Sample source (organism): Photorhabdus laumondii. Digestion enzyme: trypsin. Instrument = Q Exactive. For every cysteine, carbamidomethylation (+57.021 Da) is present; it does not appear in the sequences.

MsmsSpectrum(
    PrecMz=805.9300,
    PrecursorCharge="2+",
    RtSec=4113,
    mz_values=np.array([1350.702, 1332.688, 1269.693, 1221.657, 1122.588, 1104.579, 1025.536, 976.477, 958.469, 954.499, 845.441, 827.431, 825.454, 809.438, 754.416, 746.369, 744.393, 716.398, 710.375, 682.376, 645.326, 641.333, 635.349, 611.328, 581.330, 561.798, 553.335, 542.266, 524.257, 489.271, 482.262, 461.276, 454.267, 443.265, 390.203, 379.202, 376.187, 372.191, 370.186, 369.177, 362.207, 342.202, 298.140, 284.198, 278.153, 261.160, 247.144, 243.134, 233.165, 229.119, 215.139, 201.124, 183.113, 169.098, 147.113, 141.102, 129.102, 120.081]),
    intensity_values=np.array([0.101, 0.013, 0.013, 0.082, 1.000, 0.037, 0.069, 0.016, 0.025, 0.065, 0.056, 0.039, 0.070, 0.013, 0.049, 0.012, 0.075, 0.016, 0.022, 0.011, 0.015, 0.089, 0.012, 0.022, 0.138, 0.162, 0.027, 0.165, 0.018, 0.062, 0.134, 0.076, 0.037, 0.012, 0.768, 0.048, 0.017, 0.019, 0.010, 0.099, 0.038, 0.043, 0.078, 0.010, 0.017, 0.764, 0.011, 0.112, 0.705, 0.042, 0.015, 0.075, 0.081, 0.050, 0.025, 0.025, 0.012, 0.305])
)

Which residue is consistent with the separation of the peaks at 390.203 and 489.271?
The two peaks differ by 99.068; this matches valine (V), residue mass 99.068.

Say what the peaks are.
ion	m/z
imm. F	120.081
y1-H2O	129.102
int PA-CO	141.102
y1	147.113
int PA	169.098
int EV-CO	201.124
int LE-CO	215.139
int EV	229.119
a2	233.165
int LE	243.134
b2	261.160
y2	278.153
int ALV	284.198
int PAE	298.140
int LEV	342.202
a3	362.207
int PAEA	369.177
int PAEA isotope	370.186
b3-H2O	372.191
y3	379.202
b3	390.203
a4	461.276
int PAEAL	482.262
b4	489.271
y4-H2O	524.257
y4	542.266
y10++	561.798
int PAEALV	581.330
y11++	611.328
y5	641.333
y6	754.416
y7	825.454
y8	954.499
y9	1025.536
y10-H2O	1104.579
y10	1122.588
y11	1221.657
y12-H2O	1332.688
y12	1350.702

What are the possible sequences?
FLEVPAEALVYTMK
P(correct): 99%
Lower-ranked matches: none found

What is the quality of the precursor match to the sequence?
The theoretical m/z is 805.9286, which gives an error of +1.8 ppm.

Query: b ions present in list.
b2, b3 and b4.

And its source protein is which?
Glycine--tRNA ligase beta subunit (glyS, Q7MB99), residues 269 to 282.

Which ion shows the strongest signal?
The ion at m/z 1122.588 is y10, corresponding to the last 10 residues (PAEALVYTMK), charge 1+.